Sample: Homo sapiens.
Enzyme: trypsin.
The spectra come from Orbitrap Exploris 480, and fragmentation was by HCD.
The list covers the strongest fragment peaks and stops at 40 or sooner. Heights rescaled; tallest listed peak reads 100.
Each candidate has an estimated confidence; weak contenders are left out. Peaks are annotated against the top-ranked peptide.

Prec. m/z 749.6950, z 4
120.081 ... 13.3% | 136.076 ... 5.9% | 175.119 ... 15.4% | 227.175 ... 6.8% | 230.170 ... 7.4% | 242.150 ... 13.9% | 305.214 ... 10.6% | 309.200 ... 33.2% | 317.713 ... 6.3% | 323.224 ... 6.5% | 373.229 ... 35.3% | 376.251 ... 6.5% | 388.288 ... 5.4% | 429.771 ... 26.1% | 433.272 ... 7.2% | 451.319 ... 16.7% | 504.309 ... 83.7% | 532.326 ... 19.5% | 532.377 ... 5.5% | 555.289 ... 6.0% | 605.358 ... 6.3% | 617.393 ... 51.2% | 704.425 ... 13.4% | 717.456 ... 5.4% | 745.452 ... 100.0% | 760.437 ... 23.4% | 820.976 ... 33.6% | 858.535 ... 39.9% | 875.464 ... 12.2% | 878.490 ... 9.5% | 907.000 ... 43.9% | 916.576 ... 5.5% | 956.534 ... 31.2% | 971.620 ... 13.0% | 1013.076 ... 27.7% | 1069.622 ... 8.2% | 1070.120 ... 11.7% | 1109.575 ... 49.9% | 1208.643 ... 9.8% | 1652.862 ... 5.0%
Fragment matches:
* 175.119 = y1
* 532.326 = y4
* 760.437 = y6
* 875.464 = y7
* 1109.575 = y9
* 555.289 = y9++
* 1208.643 = y10
* 820.976 = y11++
* 878.490 = y12++
* 907.000 = y13++
* 956.534 = y14++
* 1013.076 = y15++
* 1069.622 = y16++
* 376.251 = b1
* 433.272 = b2
* 504.309 = b3
* 617.393 = b4
* 745.452 = b5
* 858.535 = b6
* 971.620 = b7
* 717.456 = a5
* 227.175 = internal LL
* 242.150 = internal LQ
* 532.377 = internal K[TMTpro]V
* 605.358 = internal GDK[TMTpro]
* 704.425 = internal VGDK[TMTpro]
* 305.214 = whole tag
* 1070.120 = y16++ isotope
Match: [TMTpro]-AGALQLLLVGDK[TMTpro]VPHDLDMLLR (confidence 0.99)
Modified residues: a TMTpro tag on the N-terminus and a TMTpro tag on K12
Error: -1.3 ppm
Matched intensity: 80%
Cleavages seen: 17 of 21
Precursor neutral mass: 2994.751 Da